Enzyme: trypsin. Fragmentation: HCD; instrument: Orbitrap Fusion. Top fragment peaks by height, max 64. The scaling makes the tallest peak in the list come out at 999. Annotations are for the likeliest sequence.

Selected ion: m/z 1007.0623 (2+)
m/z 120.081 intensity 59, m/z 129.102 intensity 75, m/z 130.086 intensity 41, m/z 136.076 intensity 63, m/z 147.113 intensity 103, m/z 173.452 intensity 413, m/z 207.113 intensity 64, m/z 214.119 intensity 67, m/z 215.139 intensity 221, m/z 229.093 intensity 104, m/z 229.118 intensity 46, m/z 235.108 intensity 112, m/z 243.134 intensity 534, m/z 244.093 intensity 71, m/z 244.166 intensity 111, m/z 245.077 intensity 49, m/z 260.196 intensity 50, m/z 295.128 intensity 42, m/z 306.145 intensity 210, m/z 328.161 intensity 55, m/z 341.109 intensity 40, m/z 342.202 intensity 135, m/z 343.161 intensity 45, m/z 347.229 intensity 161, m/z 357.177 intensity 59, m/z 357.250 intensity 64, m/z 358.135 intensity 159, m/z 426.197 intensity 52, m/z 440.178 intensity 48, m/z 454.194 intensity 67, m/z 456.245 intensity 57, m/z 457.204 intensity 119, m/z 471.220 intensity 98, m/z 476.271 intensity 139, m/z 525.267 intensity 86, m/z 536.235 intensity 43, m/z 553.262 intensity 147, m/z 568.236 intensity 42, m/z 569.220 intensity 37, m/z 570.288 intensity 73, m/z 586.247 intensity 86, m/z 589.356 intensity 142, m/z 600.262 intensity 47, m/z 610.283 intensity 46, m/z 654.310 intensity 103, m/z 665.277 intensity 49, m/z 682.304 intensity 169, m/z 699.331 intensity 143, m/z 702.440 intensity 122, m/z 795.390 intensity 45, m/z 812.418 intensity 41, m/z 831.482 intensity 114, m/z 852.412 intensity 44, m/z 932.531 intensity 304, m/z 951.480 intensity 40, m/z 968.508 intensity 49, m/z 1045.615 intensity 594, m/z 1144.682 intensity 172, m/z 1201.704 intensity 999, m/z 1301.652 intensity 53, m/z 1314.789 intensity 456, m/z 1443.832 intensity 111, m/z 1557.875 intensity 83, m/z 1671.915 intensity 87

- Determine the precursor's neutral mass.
  Taking the proton mass 1.00728 off the m/z and then multiplying by 2 gives 2012.110 Da.

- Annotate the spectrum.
  y1 147.113; y2 260.196; y3 347.229; y4 476.271; y5 589.356; y6 702.440; y7 831.482; y8 932.531; y9 1045.615; y10 1144.682; y11 1201.704; y12 1314.789; y13 1443.832; y14 1557.875; y15 1671.915; b2 243.134; b3 342.202; b4 456.245; b5 570.288; b6 699.331; b7 812.418; b9 968.508; y1-H2O 129.102; y1-NH3 130.086; b5-NH3 553.262; b6-NH3 682.304; b7-NH3 795.390; b8-NH3 852.412; b9-NH3 951.480; a2 215.139; VN internal 214.119; NN internal 229.093; EV internal 229.118; NE internal 244.093; VNN internal 328.161; EVN internal 343.161; NEL internal 357.177; NNE internal 358.135; EVNN internal 457.204; NNEL internal 471.220

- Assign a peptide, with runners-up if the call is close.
  IEVNNELGVLTELLESIK (prob. 0.99)

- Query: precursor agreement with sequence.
  Theoretical m/z = 1007.0593, thus error = +2.9 ppm.

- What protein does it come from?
  Ribosomal RNA small subunit methyltransferase H (rsmH, A0AA86AM07, Sulfurospirillum multivorans), residues 203 to 220.

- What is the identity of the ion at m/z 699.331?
  Assignment for m/z 699.331: b6, i.e. the first 6 residues (IEVNNE), charge 1+.

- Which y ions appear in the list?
  y1, y2, y3, y4, y5, y6, y7, y8, y9, y10, y11, y12, y13, y14 and y15.